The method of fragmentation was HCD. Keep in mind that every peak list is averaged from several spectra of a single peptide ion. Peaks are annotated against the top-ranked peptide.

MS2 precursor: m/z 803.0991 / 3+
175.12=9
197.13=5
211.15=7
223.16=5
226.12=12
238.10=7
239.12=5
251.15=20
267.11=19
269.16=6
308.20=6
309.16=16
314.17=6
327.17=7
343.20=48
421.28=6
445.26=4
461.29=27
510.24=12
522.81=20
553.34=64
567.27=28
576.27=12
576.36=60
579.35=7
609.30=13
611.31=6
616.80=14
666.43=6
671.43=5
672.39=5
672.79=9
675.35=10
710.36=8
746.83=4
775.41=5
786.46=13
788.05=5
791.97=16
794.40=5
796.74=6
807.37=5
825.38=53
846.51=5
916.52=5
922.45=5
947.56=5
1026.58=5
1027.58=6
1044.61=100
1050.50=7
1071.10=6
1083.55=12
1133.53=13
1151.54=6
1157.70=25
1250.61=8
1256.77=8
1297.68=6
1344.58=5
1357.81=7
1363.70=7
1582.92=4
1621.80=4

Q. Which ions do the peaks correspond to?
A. 846.51 = y7 | 947.56 = y8 +T | 1044.61 = y9 +P | 522.81 = y9(2+) | 1157.70 = y10 +L | 579.35 = y10(2+) | 1256.77 = y11 +V | 1357.81 = y12 +T | 1582.92 = y14 +PQ | 791.97 = y14(2+) | 1027.58 = y19(2+) | 1071.10 = y20(2+) +S | 267.11 = b2 +HE | 510.24 = b5 +SGV | 609.30 = b6 +V | 710.36 = b7 +T | 825.38 = b8 +D | 1050.50 = b10 +PQ | 1151.54 = b11 +T | 576.27 = b11(2+) | 1250.61 = b12 +V | 1363.70 = b13 +L | 807.37 = b8-H2O | 1133.53 = b11-H2O | 567.27 = b11-H2O(2+) | 616.80 = b12-H2O(2+) | 239.12 = a2 | 211.15 = internal LP | 226.12 = internal PQ | 309.16 = internal PQT-H2O | 327.17 = internal PQT | 343.20 = internal SGVV

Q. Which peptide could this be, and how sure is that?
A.
1. HESGVVTDPQTVLPTTTLREVK (0.99)

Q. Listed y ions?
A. y7, y8, y9, y10, y11, y12, y14, y19 and y20.